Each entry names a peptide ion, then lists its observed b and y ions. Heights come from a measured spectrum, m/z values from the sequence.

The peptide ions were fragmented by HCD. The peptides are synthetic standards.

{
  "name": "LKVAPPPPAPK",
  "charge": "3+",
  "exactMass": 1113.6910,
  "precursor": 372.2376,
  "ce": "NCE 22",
  "mzs": [147.113,242.186,244.166,255.176,303.702,315.203,352.211,412.255,501.311,509.308,606.361,703.414],
  "intensities": [2,1,38,52,67,5,10,82,2,100,23,1],
  "ann": ["y1","b2","y2","b5(2+)","b6(2+)","y3","y7(2+)","y4","y10(2+)","y5","y6","y7"]
}

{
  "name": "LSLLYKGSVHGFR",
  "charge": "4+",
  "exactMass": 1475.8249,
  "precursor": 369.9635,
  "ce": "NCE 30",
  "mzs": [175.119,201.123,258.638,296.500,308.172,314.207,322.187,350.854,351.688,379.209,380.198,388.549,426.244,444.246,455.254,516.268,525.778,582.320,615.336,638.862,702.368,759.390,887.485,1050.548],
  "intensities": [14,47,32,1,3,9,5,5,2,57,30,14,6,82,7,40,46,26,8,1,13,100,24,3],
  "ann": ["y1","b2","y4(2+)","y8(3+)","y5(2+)","b3","y2","y9(3+)","y6(2+)","y3","y7(2+)","y10(3+)","y11(3+)","y8(2+)","y12(3+)","y4","y9(2+)","y10(2+)","y5","y11(2+)","y6","y7","y8","y9"]
}

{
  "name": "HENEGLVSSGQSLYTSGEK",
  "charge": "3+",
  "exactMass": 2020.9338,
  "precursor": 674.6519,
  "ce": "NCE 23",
  "mzs": [147.113,284.112,333.177,340.654,390.188,420.209,433.704,442.722,506.751,521.257,535.262,567.216,569.760,578.778,613.276,622.294,669.818,671.828,680.300,684.320,779.368,797.404,866.400,884.436,953.432,1010.454,1012.495,1069.516,1138.512,1156.548,1225.544,1243.580],
  "intensities": [3,2,9,13,37,10,35,3,4,28,4,19,13,12,35,19,3,10,100,68,88,33,28,77,9,11,19,31,7,18,3,26],
  "ann": ["y1","b5(2+)","y3","b6(2+)","b7(2+)","y4","b8(2+)","y8(2+)","y9(2+)","y5","y10(2+)","b5","b11(2+)","y11(2+)","b12(2+)","y12(2+)","b13(2+)","y13(2+)","b6","y6","b7","y7","b8","y8","b9","b10","y9","y10","b11","y11","b12","y12"]
}

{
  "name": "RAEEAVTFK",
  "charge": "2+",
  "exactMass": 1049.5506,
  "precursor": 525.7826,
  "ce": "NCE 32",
  "mzs": [147.113,228.146,279.138,294.181,328.672,357.188,379.196,395.229,486.231,557.268,565.334,656.336,694.377,757.384,823.420,894.457,904.452],
  "intensities": [98,1,2,78,4,6,20,37,18,50,4,79,2,100,1,3,43],
  "ann": ["y1","b2","b5(2+)","y2","b6(2+)","b3","b7(2+)","y3","b4","b5","y5","b6","y6","b7","y7","y8","b8"]
}

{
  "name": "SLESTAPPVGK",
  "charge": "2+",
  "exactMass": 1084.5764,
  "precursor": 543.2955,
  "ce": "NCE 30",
  "mzs": [147.113,201.123,204.134,249.158,284.676,330.166,400.255,443.237,497.308,568.345,669.393,756.425,885.468],
  "intensities": [39,92,22,12,12,16,9,9,100,46,21,48,46],
  "ann": ["y1","b2","y2","y5(2+)","y6(2+)","b3","y4","y9(2+)","y5","y6","y7","y8","y9"]
}

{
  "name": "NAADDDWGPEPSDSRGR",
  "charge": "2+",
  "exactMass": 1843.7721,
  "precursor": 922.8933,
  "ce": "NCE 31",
  "mzs": [232.140,475.274,500.744,529.255,602.205,622.294,679.808,737.321,774.385,830.353,1057.502,1071.401],
  "intensities": [2,25,4,7,2,100,37,25,18,3,3,3],
  "ann": ["y2","y4","y9(2+)","y10(2+)","b6","y11(2+)","y12(2+)","y13(2+)","y7","y15(2+)","y10","b10"]
}

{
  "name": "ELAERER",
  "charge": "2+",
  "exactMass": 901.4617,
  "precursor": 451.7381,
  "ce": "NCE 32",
  "mzs": [175.119,243.134,304.162,330.675,387.217,589.305,599.315,660.342,728.357,773.426],
  "intensities": [100,25,11,24,64,23,7,21,31,9],
  "ann": ["y1","b2","y2","y5(2+)","y6(2+)","y4","b5","y5","b6","y6"]
}

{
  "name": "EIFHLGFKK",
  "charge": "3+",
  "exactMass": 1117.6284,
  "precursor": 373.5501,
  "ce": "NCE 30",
  "mzs": [147.113,275.208,296.694,365.224,422.276,438.758,479.298,486.769,495.300,592.382,729.441],
  "intensities": [33,6,7,54,4,100,23,7,5,32,3],
  "ann": ["y1","y2","y5(2+)","y6(2+)","y3","y7(2+)","y4","b8(2+)","y8(2+)","y5","y6"]
}